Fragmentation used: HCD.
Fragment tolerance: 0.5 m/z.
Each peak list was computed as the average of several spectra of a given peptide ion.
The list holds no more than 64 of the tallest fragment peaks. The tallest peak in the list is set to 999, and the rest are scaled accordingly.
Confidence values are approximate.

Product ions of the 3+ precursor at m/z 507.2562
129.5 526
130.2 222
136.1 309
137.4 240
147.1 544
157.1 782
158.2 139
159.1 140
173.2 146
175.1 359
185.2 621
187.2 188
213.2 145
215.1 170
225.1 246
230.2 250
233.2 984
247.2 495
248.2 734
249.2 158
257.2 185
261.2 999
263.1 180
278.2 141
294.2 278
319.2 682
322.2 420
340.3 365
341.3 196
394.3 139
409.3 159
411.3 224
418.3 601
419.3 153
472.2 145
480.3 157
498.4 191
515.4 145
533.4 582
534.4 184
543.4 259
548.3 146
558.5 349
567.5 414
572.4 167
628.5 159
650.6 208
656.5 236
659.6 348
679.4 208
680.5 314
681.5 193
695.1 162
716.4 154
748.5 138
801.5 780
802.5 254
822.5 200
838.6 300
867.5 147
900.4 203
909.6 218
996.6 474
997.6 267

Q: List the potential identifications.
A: LAW(ox)HSAGTFDVATK (secure)

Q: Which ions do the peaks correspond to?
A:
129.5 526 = n/a
130.2 222 = n/a
136.1 309 = n/a
137.4 240 = n/a
147.1 544 = y1
157.1 782 = a2
158.2 139 = n/a
159.1 140 = n/a
173.2 146 = n/a
175.1 359 = n/a
185.2 621 = b2
187.2 188 = n/a
213.2 145 = n/a
215.1 170 = n/a
225.1 246 = n/a
230.2 250 = y2-H2O
233.2 984 = n/a
247.2 495 = n/a
248.2 734 = y2
249.2 158 = n/a
257.2 185 = n/a
261.2 999 = n/a
263.1 180 = n/a
278.2 141 = n/a
294.2 278 = n/a
319.2 682 = y3
322.2 420 = n/a
340.3 365 = n/a
341.3 196 = n/a
394.3 139 = n/a
409.3 159 = n/a
411.3 224 = n/a
418.3 601 = y4
419.3 153 = y4 isotope
472.2 145 = n/a
480.3 157 = n/a
498.4 191 = n/a
515.4 145 = n/a
533.4 582 = y5
534.4 184 = y5 isotope
543.4 259 = n/a
548.3 146 = n/a
558.5 349 = n/a
567.5 414 = y11++
572.4 167 = n/a
628.5 159 = n/a
650.6 208 = n/a
656.5 236 = n/a
659.6 348 = n/a
679.4 208 = n/a
680.5 314 = y6
681.5 193 = n/a
695.1 162 = y13-H2O++
716.4 154 = n/a
748.5 138 = n/a
801.5 780 = n/a
802.5 254 = n/a
822.5 200 = b8-H2O
838.6 300 = y8
867.5 147 = n/a
900.4 203 = n/a
909.6 218 = y9
996.6 474 = y10
997.6 267 = y10 isotope

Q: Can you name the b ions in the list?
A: b2.